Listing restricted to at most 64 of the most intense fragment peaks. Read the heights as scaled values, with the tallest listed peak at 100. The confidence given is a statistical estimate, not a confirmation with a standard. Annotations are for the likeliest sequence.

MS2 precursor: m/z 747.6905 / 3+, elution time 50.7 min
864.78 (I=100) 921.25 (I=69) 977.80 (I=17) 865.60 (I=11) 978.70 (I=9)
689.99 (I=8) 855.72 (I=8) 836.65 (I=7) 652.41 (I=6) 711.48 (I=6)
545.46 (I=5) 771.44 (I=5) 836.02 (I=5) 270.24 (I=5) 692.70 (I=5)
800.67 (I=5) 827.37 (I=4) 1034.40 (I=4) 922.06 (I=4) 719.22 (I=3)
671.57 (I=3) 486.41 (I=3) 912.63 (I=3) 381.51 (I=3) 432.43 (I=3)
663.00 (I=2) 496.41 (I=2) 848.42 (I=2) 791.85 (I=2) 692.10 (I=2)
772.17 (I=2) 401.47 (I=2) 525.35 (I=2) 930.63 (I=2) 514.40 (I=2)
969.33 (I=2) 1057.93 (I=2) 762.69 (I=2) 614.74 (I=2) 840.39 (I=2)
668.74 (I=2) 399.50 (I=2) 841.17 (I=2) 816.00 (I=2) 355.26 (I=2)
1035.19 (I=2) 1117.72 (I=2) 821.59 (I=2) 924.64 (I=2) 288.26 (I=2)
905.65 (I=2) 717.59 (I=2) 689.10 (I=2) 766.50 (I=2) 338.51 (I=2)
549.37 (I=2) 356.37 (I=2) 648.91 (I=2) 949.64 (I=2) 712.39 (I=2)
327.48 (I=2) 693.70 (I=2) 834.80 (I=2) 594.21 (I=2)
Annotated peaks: 270.24 = b3-H2O; 496.41 = b5-H2O; 514.40 = b5; 671.57 = y11^2; 689.99 = y18^3; 836.02 = y14^2; 864.78 = y15^2; 921.25 = y16^2; 977.80 = y17^2
Suggested sequence: SSLLLGEAEHSFGYC(cam)ETGRK
Match confidence: very likely
Other candidates: n/a
Modified residues: carbamidomethylation on C15; Elemental formula: C96H149N27O33S; Error: -1.6 ppm; Share of listed intensity explained: 57%; Bonds covered: 6 of 19; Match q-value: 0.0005

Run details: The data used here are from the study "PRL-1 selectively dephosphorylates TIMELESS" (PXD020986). The sample was sourced from Drosophila melanogaster. Conditions of this sample: strain: S2; material: cells, immunoprecipitated gel band. The proteins had been digested by trypsin. Peptides were fragmented with CID and the spectra were recorded on LTQ Orbitrap Elite. Expect fragment mass errors of up to 0.5 m/z.